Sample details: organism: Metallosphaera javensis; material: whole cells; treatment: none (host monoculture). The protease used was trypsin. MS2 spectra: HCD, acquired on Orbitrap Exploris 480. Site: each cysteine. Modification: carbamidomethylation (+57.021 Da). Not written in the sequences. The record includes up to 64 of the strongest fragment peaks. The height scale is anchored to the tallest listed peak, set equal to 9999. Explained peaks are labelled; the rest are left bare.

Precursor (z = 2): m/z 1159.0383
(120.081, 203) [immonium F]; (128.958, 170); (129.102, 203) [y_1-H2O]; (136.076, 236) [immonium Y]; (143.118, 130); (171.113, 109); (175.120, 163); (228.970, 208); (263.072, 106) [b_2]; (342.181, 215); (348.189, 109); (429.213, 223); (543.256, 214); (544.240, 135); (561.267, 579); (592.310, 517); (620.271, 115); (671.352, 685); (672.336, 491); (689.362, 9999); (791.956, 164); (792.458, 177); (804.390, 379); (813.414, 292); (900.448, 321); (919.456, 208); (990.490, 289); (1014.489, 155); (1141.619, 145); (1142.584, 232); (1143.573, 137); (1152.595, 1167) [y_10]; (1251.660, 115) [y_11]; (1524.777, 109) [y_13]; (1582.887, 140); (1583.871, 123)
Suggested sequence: M(+15.99)DSGVTEGSWVPPFYDSLVSK
Confidence: 0.60